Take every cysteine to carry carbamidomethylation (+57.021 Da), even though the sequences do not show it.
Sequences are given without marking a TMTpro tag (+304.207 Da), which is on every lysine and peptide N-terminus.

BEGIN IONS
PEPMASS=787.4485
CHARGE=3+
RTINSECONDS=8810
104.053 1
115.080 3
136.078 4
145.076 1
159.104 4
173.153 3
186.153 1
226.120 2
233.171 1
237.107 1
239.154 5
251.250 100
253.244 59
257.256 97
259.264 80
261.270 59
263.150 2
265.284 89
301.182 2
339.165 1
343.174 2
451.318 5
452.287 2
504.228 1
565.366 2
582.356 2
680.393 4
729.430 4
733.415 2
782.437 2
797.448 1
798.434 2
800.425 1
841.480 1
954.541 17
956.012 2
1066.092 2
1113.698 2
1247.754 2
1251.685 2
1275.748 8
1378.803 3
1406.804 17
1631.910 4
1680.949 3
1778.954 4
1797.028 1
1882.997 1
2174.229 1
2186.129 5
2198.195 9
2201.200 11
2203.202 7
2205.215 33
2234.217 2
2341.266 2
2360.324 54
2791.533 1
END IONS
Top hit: FLDKYMPQFMK, probability 0.90
Modifications: only the fixed ones
Mass error: -0.7 ppm
Intensity explained: 18%
Bonds covered: 8 of 10
Order not fixed by the main ion series: K4-Y5, P7-Q8
Annotation:
104.05  M immonium
136.08  Y immonium
451.32  y1
452.29  b1
565.37  b2
582.36  y2
680.39  b3
729.43  y3
954.54  y5
1275.75  b5
1378.80  a6
1406.80  b6
1631.91  b8
1680.95  y8
1778.95  b9
2360.32  parent

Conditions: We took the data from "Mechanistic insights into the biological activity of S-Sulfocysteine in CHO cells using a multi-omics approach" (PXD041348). Material from Cricetulus griseus was analysed. Experimental condition: run type: fraction series; strain: CHO-K1 GS; material: cells; extract: tryptic peptides, high pH reversed-phase fraction; fraction: fraction 4. The protein sample was treated with trypsin for digestion. What were the spectra measured on? timsTOF Pro.